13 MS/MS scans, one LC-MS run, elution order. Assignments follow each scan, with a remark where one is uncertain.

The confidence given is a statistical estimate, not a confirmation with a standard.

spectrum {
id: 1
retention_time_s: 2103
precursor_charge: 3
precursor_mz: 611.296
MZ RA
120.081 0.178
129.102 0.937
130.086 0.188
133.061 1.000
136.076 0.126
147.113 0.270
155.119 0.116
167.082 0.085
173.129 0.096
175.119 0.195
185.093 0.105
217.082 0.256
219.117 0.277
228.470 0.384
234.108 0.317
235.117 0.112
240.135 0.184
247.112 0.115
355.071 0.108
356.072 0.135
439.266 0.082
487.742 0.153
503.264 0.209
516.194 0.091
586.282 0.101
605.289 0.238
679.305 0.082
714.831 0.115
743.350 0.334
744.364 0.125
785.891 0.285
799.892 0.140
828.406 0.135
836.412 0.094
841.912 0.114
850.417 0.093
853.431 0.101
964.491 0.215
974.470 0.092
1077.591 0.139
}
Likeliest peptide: KEAQELEEDRAEGLTN
Estimated probability: 90%
Other candidates: n/a
Elemental formula: C74H122N22O32
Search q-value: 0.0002
From protein: Homeobox protein Hox-D8 (HOXD8, P13378)
Assignments:
- y1, 133.061
- y2, 234.108
- b5, 586.282
- b7, 828.406
- b12^2, 714.831
- b13^2, 743.350
- b14^2, 799.892
- b15^2, 850.417
- y2-NH3, 217.082
- y12-H2O^2, 679.305
- b2-H2O, 240.135
- b15-NH3^2, 841.912
- parent-H2O^3, 605.289

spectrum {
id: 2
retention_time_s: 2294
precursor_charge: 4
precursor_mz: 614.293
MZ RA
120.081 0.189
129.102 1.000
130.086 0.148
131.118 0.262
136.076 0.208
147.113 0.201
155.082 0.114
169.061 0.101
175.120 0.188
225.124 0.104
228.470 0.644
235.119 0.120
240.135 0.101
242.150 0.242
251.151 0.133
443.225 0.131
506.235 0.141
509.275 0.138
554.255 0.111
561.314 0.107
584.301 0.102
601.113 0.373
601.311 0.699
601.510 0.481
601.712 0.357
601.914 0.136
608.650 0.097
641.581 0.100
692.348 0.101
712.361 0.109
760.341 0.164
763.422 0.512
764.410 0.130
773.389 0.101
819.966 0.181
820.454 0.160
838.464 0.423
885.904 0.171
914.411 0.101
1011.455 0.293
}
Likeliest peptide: LQGQKEPGDQGPAHPPGADMSHSL
Estimated probability: 90%
Other candidates: n/a
Elemental formula: C103H160N32O36S
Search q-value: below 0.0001
From protein: Small ribosomal subunit protein uS2m (MRPS2, Q9Y399)
Assignments:
- y4, 443.225
- y7, 760.341
- y9, 914.411
- y10, 1011.455
- y10^2, 506.235
- y18^2, 885.904
- b2, 242.150
- b8, 838.464
- b2-NH3, 225.124
- b7-H2O, 763.422
- b7-NH3, 764.410

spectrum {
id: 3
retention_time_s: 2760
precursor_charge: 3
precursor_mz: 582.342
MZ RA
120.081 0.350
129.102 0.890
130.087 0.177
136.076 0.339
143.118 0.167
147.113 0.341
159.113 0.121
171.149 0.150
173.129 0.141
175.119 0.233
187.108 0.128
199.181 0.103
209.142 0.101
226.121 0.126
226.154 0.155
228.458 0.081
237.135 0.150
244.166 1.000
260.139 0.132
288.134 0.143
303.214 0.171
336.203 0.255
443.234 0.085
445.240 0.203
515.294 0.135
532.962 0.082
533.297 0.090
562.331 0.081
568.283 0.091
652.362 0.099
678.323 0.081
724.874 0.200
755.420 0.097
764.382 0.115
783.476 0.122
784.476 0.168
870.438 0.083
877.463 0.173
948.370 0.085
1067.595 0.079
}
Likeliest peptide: VVHVVDKHILVFDPK
Estimated probability: 60%
Other candidates: another sequence or form (40%)
Assignments:
- y1, 147.113
- y2, 244.166
- b3, 336.203
- y1-H2O, 129.102
- y1-NH3, 130.087
- y2-H2O, 226.154
- b10-NH3^2, 562.331
- a2, 171.149
- immonium F, 120.081

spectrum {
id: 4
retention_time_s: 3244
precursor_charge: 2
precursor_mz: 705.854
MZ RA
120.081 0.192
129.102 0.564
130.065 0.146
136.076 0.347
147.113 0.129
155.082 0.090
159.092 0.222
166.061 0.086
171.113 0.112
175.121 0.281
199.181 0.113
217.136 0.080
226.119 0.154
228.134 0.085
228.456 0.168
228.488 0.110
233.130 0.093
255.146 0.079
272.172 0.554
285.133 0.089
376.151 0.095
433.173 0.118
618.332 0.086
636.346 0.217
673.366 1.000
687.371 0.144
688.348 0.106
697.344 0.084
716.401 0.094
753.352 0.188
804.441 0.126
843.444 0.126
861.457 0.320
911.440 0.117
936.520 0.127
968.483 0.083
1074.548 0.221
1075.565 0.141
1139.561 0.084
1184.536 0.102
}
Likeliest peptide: LGGIGHTPAGPYDGV
Estimated probability: 90%
Other candidates: n/a
Elemental formula: C63H95N17O20
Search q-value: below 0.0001
From protein: Tigger transposable element-derived protein 5 (TIGD5, Q53EQ6)
Assignments:
- b2, 171.113
- b3, 228.134
- b7, 636.346
- b9, 804.441
- b10, 861.457
- b7-H2O, 618.332
- b10-H2O, 843.444
- parent-NH3^2, 697.344
- PAG internal, 226.119
- PYD internal, 376.151
- GPYD internal, 433.173
- immonium Y, 136.076

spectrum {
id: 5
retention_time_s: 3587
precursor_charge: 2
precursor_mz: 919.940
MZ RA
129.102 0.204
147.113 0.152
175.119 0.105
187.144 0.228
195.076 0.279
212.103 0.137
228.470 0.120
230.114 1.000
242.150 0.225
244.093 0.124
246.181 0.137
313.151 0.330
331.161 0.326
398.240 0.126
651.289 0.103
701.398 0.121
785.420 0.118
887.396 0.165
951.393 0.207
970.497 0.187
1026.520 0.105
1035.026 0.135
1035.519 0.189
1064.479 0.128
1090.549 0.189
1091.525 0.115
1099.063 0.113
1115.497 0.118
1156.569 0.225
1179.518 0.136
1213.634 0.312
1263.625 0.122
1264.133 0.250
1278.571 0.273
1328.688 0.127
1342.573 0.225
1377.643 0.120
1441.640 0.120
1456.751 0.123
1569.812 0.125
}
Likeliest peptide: GVIQVYDLGQDGQGM[Oxidation]SR
Estimated probability: 90%
Other candidates: n/a
Elemental formula: C76H123N23O28S
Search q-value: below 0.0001
From protein: Nuclear pore complex protein Nup155 (NUP155, O75694)
Assignments:
- y1, 175.119
- y6, 651.289
- y9, 951.393
- y10, 1064.479
- y11, 1179.518
- y12, 1342.573
- y13, 1441.640
- b4, 398.240
- y9-CH4SO, 887.396
- y12-CH4SO, 1278.571
- y13-CH4SO, 1377.643
- a2, 129.102
Likely interfering peptide: TQTLDQENQQLQDQLRDAQQQVK (3+, m/z 919.13): y1 147.113, b2 230.114, y2 246.181, b3 331.161, y6 701.398, y11 1328.688, y12 1456.751

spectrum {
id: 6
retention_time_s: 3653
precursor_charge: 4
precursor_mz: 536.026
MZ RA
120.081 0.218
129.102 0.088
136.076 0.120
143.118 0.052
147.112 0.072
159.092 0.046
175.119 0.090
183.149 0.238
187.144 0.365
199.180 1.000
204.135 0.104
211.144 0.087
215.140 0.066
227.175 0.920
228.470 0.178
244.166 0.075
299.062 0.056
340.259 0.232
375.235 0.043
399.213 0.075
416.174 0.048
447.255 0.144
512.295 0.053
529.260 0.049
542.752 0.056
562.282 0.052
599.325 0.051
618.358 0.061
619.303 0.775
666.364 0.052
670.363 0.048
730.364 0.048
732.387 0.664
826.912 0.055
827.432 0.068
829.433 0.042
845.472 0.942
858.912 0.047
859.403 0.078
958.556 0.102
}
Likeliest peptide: TLPLTGSTFHDQIAM[Oxidation]LSHR
Estimated probability: 90%
Other candidates: n/a
Elemental formula: C93H149N27O29S
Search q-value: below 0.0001
From protein: Double-stranded RNA-specific adenosine deaminase (ADAR, P55265)
Assignments:
- y1, 175.119
- y3, 399.213
- y4, 512.295
- y6, 730.364
- y15^2, 858.912
- b2, 215.140
- y15-CH4SO^2, 826.912
- a2, 187.144
- immonium F, 120.081

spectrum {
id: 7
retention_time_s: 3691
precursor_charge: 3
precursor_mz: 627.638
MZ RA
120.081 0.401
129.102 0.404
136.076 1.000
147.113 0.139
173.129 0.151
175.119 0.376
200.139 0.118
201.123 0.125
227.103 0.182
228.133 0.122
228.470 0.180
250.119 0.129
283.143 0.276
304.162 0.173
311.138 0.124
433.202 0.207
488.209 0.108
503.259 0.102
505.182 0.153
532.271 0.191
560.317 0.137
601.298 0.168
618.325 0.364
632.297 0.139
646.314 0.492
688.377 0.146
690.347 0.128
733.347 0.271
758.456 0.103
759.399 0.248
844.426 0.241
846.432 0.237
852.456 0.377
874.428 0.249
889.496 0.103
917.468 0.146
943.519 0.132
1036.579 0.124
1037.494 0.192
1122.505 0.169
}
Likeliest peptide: KDFNLPEYDLNVEER
Estimated probability: 99%
Other candidates: n/a
Elemental formula: C83H125N21O29
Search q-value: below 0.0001
From protein: Erbin (ERBIN, Q96RT1)
Assignments:
- y1, 175.119
- y2, 304.162
- y3, 433.202
- y4, 532.271
- y5, 646.314
- y6, 759.399
- y7, 874.428
- y8, 1037.494
- y10^2, 632.297
- b5, 618.325
- b7, 844.426
- b9, 1122.505
- b2-NH3, 227.103
- b4-NH3, 488.209
- b5-NH3, 601.298
- NL-CO internal, 200.139
- NL internal, 228.133
- immonium F, 120.081
- immonium Y, 136.076

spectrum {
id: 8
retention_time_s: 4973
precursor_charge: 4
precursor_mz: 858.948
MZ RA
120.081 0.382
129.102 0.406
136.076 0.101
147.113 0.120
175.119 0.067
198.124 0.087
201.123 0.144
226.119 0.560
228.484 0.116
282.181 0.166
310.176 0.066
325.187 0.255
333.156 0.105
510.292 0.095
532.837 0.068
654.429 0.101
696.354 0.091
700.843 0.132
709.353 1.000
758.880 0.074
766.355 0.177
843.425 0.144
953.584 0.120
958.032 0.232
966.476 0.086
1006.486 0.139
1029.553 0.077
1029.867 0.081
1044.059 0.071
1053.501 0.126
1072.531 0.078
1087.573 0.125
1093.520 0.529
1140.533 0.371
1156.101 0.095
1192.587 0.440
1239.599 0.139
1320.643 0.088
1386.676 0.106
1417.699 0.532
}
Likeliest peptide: SMKFVDGLMIHSGDPVNYYVDTAVRHVLLR
Estimated probability: 90%
Other candidates: n/a
Elemental formula: C154H242N42O43S2
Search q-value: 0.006
From protein: Small ribosomal subunit protein uS3 (RPS3, P23396)
Assignments:
- y1, 175.119
- y9^2, 532.837
- y16^2, 958.032
- y18^2, 1044.059
- y19^2, 1087.573
- y20^2, 1156.101
- b24^2, 1320.643
- immonium F, 120.081
- immonium Y, 136.076
Likely interfering peptide: GFQFVSSSLPDICYR (2+, m/z 859.92): b3 333.156, y6 766.355, y8 966.476, y9 1053.501, y10 1140.533, y11 1239.599, y12 1386.676

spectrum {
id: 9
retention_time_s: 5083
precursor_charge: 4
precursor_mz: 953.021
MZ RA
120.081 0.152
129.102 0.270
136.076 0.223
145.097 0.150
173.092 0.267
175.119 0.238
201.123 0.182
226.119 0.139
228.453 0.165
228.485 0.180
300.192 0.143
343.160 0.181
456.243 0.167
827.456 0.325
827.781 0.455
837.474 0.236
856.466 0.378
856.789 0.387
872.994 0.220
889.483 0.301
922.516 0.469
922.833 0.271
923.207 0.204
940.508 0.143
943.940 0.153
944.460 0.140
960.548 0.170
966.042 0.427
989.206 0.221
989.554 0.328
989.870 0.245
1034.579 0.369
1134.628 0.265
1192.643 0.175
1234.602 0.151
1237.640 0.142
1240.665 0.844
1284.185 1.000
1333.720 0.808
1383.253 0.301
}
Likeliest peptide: TATSLAEGLSLVVSPDSIHSVAPENEGRLVHIIGALR
Estimated probability: 90%
Other candidates: n/a
Elemental formula: C166H278N48O54
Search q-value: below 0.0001
From protein: Transmembrane protein 43 (TMEM43, Q9BTV4)
Assignments:
- y1, 175.119
- y15^2, 837.474
- y16^2, 872.994
- y17^2, 922.516
- y18^2, 966.042
- y19^2, 1034.579
- y21^2, 1134.628
- y23^2, 1240.665
- y23^3, 827.456
- y24^2, 1284.185
- y24^3, 856.466
- y25^2, 1333.720
- y25^3, 889.483
- y26^2, 1383.253
- y28^3, 989.206
- b2, 173.092
- b4-H2O, 343.160
- b5-H2O, 456.243
- a2, 145.097
- SL internal, 201.123
- SLV internal, 300.192

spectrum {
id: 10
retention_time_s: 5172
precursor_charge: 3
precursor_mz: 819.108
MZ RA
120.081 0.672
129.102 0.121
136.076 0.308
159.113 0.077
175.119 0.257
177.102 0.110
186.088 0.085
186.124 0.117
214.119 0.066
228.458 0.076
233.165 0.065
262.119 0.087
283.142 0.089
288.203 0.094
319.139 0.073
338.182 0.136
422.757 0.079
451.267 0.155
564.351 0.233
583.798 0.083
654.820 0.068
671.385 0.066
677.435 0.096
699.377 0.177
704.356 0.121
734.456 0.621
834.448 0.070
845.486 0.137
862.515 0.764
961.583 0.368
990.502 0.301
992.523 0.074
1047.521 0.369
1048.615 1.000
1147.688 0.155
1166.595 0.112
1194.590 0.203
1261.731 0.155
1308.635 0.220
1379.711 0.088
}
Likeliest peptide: SDGLRGLYQGFNVSVQGIIIYR
Estimated probability: 99%
Other candidates: n/a
Elemental formula: C111H175N31O32
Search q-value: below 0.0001
From protein: ADP/ATP translocase 1 (SLC25A4, P12235)
Assignments:
- y1, 175.119
- y2, 338.182
- y3, 451.267
- y4, 564.351
- y5, 677.435
- y6, 734.456
- y7, 862.515
- y8, 961.583
- y9, 1048.615
- y10, 1147.688
- y11, 1261.731
- b7, 699.377
- b9, 990.502
- b10, 1047.521
- b11, 1194.590
- b12, 1308.635
- b12^2, 654.820
- b13^2, 704.356
- y7-NH3, 845.486
- a7, 671.385
- a11, 1166.595
- QG internal, 186.088
- NV-CO internal, 186.124
- NV internal, 214.119
- FN internal, 262.119
- GFN internal, 319.139
- immonium F, 120.081
- immonium Y, 136.076

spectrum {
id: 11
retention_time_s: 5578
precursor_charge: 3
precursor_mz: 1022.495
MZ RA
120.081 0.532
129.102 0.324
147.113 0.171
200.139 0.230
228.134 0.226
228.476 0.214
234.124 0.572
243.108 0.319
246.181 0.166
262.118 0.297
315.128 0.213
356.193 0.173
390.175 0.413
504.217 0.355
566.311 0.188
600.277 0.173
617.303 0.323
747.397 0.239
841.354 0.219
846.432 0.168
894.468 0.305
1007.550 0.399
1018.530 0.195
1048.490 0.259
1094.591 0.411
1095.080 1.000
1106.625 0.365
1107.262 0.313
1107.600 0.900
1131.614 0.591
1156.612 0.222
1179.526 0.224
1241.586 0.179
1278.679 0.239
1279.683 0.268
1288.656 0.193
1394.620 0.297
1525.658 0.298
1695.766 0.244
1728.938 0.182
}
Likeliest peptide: VDLQQFLNGQNLGIMSQMSDIEDDARK
Estimated probability: 90%
Other candidates: n/a
Elemental formula: C128H209N37O46S2
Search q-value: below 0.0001
From protein: Zinc finger protein 536 (ZNF536, O15090)
Assignments:
- y1, 147.113
- y7, 846.432
- y9, 1048.490
- y10, 1179.526
- y12, 1394.620
- y13, 1525.658
- y15, 1695.766
- y22^2, 1241.586
- y1-H2O, 129.102
- immonium F, 120.081
Likely interfering peptide: NFQNIFPPSATLHLSNIPPSVSEEDLKVLFSSNGGVVK (4+, m/z 1021.29): y2 246.181, b2 262.118, b3 390.175, b4 504.217, b5 617.303, y8 747.397, y9 894.468, y10 1007.550, y11 1106.625

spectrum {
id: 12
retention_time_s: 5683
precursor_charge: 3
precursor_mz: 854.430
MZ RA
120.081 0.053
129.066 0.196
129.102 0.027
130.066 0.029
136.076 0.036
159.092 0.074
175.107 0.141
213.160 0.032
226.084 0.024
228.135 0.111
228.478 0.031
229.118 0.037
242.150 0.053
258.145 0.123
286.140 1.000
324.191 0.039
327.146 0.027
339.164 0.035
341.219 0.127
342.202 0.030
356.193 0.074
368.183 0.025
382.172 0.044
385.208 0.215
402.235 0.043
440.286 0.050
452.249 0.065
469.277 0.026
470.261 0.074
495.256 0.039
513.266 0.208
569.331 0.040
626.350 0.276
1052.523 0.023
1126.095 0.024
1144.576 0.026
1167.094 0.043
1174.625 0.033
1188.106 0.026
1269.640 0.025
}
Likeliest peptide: WSALESEDMHFILQTLEDRLK
Estimated probability: 60%
Other candidates: another sequence or form (40%)
Assignments:
- y17^2, 1052.523
- y19^2, 1144.576
- y20^2, 1188.106
- y1-H2O, 129.102
- b3-H2O, 327.146
- immonium F, 120.081
- immonium W, 159.092

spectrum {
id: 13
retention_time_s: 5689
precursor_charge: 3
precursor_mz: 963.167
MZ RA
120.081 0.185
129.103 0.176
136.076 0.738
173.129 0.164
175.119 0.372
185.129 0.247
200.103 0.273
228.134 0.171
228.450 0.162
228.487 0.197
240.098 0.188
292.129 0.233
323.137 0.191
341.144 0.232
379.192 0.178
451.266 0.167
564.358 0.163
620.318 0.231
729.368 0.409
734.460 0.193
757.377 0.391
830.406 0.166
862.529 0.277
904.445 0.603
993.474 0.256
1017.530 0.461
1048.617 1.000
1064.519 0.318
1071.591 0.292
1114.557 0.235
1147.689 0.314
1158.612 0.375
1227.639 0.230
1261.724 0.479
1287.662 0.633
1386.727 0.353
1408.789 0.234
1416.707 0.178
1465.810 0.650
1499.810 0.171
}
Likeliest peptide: LALSEEDKEVIIDSTNIIFHCAATVR
Estimated probability: 90%
Other candidates: n/a
Elemental formula: C126H207N33O42S
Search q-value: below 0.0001
From protein: Fatty acyl-CoA reductase 1 (FAR1, Q8WVX9)
Assignments:
- y1, 175.119
- y6, 620.318
- y7, 757.377
- y7^2, 379.192
- y8, 904.445
- y9, 1017.530
- b2, 185.129
- b10, 1114.557
- b11, 1227.639
- immonium F, 120.081
Likely interfering peptide: GLYQGFNVSVQGIIIYR (2+, m/z 964.03): y3 451.266, y6 734.460, y9 1048.617, y10 1147.689, y11 1261.724, y12 1408.789, y13 1465.810

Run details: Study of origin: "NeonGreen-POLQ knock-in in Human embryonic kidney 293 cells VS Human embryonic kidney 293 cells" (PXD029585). The sample was prepared from Homo sapiens. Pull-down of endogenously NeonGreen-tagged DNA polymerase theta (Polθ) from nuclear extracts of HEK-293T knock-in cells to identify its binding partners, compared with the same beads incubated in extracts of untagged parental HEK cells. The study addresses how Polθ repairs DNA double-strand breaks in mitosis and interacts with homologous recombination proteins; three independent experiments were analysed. Conditions of this sample: strain: HEK-293T; material: nuclear extract; extract: mNeonGreen-Trap immunoprecipitation. Protease used: trypsin. Spectra were recorded on Orbitrap Exploris 480 using HCD fragmentation.